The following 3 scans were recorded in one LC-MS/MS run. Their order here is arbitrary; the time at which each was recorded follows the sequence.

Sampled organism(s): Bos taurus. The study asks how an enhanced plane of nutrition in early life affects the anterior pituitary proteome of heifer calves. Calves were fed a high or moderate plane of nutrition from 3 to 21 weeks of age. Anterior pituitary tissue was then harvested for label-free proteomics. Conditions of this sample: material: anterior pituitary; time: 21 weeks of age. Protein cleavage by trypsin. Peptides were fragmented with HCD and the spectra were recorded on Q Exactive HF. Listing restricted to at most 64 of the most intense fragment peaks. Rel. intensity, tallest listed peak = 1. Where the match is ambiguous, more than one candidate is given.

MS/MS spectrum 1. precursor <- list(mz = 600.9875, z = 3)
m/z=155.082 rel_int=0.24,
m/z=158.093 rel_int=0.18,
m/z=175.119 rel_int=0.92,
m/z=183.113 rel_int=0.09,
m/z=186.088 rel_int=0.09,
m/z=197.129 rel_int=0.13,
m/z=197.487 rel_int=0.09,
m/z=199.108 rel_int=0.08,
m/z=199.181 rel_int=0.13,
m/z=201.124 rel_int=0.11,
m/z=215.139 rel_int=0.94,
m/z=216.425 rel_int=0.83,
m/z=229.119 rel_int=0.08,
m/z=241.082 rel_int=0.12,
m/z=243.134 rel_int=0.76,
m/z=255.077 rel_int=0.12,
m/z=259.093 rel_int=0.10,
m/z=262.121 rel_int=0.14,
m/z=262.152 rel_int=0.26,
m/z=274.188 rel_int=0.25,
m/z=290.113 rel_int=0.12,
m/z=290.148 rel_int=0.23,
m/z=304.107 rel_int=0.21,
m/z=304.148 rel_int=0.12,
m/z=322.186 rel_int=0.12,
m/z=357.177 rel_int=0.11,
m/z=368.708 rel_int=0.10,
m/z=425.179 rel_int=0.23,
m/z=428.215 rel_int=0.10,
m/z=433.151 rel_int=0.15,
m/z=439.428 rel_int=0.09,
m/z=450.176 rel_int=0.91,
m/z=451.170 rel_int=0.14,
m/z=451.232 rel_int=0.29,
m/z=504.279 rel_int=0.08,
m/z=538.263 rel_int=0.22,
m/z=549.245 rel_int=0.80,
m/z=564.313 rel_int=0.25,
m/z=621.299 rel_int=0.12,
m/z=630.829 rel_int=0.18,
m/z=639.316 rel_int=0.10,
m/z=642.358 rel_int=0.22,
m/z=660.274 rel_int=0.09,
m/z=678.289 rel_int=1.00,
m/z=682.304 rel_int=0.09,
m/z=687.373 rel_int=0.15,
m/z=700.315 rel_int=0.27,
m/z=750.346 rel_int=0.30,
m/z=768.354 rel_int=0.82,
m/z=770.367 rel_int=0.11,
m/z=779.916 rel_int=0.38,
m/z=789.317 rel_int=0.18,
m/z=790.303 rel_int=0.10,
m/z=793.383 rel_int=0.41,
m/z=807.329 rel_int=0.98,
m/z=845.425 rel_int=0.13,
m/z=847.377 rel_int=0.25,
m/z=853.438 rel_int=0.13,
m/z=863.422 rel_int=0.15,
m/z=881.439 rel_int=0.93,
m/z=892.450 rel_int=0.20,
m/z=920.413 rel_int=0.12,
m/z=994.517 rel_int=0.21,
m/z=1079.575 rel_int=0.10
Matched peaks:
y1 +R 175.119
y2 +S 262.152
y10++ 630.829
y11++ +L 687.373
y13++ +NA 779.916
b2 +LE 243.134
b3 +N 357.177
b4 +A 428.215
y1-NH3 158.093
a2 215.139
Suggested sequence: LENALTELEQLRESR
Estimated probability: 99%
Eluted at 68.0 min

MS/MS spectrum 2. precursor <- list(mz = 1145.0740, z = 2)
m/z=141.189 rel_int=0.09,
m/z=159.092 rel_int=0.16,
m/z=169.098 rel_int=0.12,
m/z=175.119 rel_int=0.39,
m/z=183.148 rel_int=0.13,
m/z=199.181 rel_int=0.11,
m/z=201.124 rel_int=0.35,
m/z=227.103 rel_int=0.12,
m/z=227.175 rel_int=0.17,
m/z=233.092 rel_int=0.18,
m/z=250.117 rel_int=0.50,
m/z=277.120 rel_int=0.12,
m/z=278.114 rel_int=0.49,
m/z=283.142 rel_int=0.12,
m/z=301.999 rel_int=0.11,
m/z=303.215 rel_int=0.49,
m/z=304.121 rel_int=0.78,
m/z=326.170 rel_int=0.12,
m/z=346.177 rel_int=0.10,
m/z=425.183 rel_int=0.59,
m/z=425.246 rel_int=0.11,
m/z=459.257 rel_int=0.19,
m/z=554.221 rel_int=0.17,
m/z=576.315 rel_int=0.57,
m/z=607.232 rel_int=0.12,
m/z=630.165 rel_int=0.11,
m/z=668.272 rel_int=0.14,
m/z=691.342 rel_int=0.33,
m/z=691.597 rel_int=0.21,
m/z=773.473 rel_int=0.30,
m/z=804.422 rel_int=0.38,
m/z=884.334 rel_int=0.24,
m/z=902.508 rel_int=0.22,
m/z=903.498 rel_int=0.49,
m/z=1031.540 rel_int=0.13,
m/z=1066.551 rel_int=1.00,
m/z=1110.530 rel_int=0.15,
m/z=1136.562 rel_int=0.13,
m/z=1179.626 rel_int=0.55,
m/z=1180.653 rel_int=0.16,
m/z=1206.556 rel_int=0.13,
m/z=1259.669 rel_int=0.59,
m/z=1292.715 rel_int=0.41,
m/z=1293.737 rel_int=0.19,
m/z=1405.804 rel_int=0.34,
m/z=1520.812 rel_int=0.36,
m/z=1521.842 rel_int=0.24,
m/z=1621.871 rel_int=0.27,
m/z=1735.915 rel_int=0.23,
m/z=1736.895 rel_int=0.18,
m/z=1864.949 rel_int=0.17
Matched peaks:
y2 +RK 303.215
y5 +SAD 576.315
y6 +D 691.342
y7 +I 804.422
y8 +V 903.498
y9 +Y 1066.551
y10 +I 1179.626
y11 +L 1292.715
y12 +I 1405.804
y13 +D 1520.812
y14 +T 1621.871
y15 +N 1735.915
y16 +E 1864.949
b2 +NY 278.114
b3 +F 425.183
b4 +E 554.221
b5 +N 668.272
b7 +TD 884.334
b9 +IL 1110.530
b10-NH3 1206.556
a2 250.117
p-NH3++ 1136.562
internal IL-CO 199.181
internal IL 227.175
internal FE 277.120
Suggested sequence: NYFENTDILIYVIDSADRK
Estimated probability: 99%
Eluted at 98.2 min

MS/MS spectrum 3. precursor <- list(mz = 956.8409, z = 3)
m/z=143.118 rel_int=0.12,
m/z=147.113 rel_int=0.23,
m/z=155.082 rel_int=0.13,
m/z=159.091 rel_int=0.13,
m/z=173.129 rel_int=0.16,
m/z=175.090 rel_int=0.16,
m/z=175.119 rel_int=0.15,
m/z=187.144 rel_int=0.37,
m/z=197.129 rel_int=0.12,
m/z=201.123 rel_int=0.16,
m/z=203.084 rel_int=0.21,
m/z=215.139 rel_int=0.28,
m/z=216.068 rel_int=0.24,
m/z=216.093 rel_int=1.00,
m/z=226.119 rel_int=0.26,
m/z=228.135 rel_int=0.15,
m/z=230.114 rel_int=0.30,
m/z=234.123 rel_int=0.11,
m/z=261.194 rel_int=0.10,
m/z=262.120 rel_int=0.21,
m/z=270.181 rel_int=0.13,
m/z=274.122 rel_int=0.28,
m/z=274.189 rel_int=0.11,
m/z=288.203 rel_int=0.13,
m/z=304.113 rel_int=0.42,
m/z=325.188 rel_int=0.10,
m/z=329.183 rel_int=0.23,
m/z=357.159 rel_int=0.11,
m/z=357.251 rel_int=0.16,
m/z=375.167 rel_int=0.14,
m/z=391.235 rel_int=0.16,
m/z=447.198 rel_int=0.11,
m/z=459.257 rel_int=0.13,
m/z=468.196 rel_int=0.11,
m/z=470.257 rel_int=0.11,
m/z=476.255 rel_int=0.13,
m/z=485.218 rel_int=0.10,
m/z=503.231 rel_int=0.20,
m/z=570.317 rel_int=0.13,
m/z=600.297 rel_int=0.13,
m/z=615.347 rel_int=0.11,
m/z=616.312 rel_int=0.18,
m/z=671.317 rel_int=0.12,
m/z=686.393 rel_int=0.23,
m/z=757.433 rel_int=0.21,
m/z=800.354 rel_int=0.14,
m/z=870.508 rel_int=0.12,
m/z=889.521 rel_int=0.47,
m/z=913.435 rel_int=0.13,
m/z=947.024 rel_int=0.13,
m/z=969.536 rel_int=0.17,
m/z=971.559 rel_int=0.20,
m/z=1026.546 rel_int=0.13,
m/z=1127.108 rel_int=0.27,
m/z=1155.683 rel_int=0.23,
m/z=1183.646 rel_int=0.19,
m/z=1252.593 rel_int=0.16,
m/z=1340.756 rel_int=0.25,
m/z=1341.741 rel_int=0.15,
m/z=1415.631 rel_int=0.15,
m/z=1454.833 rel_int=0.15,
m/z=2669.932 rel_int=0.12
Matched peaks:
y1 +K 147.113
y4 +PQS 459.257
y5 +R 615.347
y6 +A 686.393
y7 +A 757.433
y8 +L 870.508
y9 +T 971.559
y11 +AL 1155.683
y13 +NA 1340.756
y17++ 889.521
y18++ +C[+57.0215] 969.536
y21++ +DSL 1127.108
y22++ +I 1183.646
b2 +MA 203.084
b3 +A 274.122
b4 +T 375.167
b5 +Q 503.231
b6 +I 616.312
b4-H2O 357.159
b5-H2O 485.218
b8-H2O 800.354
b9-H2O 913.435
a2 175.090
internal PQV 325.188
Suggested sequence: MAATQIDSLC[+57.0215]PQVINAALTLAARPQSK
Estimated probability: 99%
Eluted at 95.8 min